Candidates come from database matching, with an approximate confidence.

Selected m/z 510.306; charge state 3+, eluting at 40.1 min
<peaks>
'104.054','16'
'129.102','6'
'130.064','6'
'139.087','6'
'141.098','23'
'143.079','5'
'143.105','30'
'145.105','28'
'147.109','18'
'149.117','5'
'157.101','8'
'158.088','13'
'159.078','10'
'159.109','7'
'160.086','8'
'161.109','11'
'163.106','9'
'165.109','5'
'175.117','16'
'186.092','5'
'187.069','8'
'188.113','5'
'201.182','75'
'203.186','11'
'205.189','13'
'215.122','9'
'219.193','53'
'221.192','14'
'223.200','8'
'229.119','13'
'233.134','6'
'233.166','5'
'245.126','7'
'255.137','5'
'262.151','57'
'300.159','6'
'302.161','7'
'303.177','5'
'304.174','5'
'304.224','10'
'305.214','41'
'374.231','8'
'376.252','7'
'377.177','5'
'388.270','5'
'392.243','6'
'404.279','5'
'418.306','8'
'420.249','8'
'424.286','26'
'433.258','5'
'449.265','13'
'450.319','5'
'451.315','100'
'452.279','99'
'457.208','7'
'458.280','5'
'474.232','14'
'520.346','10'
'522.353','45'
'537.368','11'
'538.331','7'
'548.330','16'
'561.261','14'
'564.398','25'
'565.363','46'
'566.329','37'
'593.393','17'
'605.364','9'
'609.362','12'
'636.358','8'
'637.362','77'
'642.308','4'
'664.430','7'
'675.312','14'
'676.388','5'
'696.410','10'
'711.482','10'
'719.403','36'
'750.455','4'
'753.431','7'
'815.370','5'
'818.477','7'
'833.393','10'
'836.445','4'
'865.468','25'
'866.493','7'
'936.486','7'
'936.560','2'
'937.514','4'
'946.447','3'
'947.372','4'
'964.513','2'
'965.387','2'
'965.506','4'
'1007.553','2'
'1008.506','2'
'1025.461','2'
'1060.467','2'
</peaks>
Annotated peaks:
| m/z | ion |
|---|---|
| 451.315 | y1+ |
| 522.353 | y2+ |
| 593.393 | y3+ |
| 664.430 | y4+ |
| 452.279 | b1+ |
| 566.329 | b3+ |
| 637.362 | b4+ |
| 750.455 | b5+ |
| 865.468 | b6+ |
| 1007.553 | b8+ |
| 424.286 | a1+ |
| 538.331 | a3+ |
| 305.214 | intact tag |
Assignment: [+304.2054]-FGGALDAAAK[+304.2054] [99%]
Modified residues: an iTRAQ 8-plex tag on the N-terminus and an iTRAQ 8-plex tag on K10
Formula: C55[13C]14H113N17[15N]2O19
Monoisotopic mass: 1527.8871 Da
Matched intensity: 34%
Protein match: ATP-citrate synthase (ACLY, P53396)
Order taken from the database: none

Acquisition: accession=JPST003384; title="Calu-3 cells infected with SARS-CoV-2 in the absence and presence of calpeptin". Source species: Homo sapiens. The sample: strain: Calu-3; material: cells. Digestion was done with trypsin. Which instrument? TripleTOF 5600.